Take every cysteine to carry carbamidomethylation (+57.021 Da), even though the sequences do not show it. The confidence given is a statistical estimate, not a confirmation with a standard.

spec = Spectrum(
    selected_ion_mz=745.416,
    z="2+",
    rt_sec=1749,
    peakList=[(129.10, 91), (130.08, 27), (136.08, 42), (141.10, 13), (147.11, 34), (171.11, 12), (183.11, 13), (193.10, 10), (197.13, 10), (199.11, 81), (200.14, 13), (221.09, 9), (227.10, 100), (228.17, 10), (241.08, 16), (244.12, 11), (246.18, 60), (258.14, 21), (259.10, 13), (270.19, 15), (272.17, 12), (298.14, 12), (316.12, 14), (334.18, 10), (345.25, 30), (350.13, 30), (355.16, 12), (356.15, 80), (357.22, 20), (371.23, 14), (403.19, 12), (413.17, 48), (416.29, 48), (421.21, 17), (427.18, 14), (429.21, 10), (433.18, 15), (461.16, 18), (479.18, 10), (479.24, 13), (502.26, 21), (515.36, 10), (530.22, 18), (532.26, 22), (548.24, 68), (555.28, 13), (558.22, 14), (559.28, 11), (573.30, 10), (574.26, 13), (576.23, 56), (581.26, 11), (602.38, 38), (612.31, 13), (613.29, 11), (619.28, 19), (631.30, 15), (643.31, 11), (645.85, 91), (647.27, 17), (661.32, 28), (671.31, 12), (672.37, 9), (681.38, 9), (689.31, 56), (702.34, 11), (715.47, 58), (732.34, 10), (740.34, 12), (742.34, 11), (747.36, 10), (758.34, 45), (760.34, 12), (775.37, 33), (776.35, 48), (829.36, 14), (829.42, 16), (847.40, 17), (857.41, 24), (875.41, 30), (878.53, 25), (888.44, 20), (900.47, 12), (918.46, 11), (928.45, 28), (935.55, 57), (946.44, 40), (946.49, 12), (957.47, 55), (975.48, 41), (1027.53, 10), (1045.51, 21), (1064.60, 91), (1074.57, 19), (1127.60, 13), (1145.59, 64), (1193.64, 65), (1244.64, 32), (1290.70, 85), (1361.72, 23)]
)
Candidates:
1) KAPEEGYLSVAVVK (prob. 99%)
Modifications: none; Neutral mass: 1488.817 Da; Residues whose order the peaks leave open: none
Peaks accounted for:
ion	m/z
y1-H2O	129.10
y1-NH3	130.08
imm. Y	136.08
y1	147.11
b2-NH3	183.11
int. PE-CO	199.11
b2	200.14
int. PE	227.10
y2-H2O	228.17
y2	246.18
int. SVA	258.14
int. APE	298.14
int. EEG	316.12
int. GYL	334.18
y3	345.25
int. EGY	350.13
int. PEE	356.15
int. LSVA	371.23
int. PEEG	413.17
y4	416.29
int. GYLS	421.21
b9-H2O²⁺	479.24
y5	515.36
b5	555.28
b11²⁺	573.30
int. PEEGY	576.23
y6	602.38
b6	612.31
y12²⁺	645.85
b13²⁺	672.37
y13²⁺	681.38
int. PEEGYL	689.31
y7	715.47
b7-NH3	758.34
b7	775.37
y8	878.53
b8	888.44
y9	935.55
b9-H2O	957.47
b9	975.48
y10	1064.60
b11	1145.59
y11	1193.64
b12	1244.64
y12	1290.70
y13	1361.72

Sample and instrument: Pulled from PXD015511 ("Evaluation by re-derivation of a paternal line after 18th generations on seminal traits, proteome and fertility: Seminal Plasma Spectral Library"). This sample is of Oryctolagus cuniculus origin. The protease here was trypsin. Instrument for these spectra: TripleTOF 5600.